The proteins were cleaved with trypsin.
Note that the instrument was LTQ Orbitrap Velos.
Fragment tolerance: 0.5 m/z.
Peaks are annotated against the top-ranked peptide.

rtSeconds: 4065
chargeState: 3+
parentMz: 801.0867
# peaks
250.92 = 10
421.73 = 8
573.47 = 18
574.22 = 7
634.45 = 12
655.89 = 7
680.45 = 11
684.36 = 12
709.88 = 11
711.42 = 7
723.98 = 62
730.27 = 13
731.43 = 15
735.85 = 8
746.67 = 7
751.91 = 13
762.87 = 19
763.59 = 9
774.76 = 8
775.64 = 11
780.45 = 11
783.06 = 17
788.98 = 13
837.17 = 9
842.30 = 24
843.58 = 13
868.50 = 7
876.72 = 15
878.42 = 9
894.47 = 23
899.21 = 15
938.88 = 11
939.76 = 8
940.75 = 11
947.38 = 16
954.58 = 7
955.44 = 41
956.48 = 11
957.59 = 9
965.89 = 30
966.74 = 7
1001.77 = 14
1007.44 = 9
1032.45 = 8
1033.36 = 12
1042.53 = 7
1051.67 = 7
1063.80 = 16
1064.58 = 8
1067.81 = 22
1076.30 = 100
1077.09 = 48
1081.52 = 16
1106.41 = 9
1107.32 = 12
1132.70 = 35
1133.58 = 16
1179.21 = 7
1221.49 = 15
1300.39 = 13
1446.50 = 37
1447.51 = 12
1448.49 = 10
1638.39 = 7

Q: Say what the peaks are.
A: 634.45 -> y6 | 878.42 -> y8 | 1007.44 -> y9 | 1106.41 -> y10 | 1221.49 -> y11 | 1446.50 -> y13 | 723.98 -> y13^2 | 780.45 -> y14^2 | 837.17 -> y15^2 | 1032.45 -> y18^2 | 1076.30 -> y19^2 | 1132.70 -> y20^2 | 250.92 -> b2 | 842.30 -> b7 | 421.73 -> b7^2 | 955.44 -> b8 | 762.87 -> b13^2 | 1063.80 -> b19^2 | 711.42 -> b6-18 | 956.48 -> b8 13C | 1447.51 -> y13 13C

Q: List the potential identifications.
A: {"HLSMFILLPKDVEDESTGLEK": 0.99}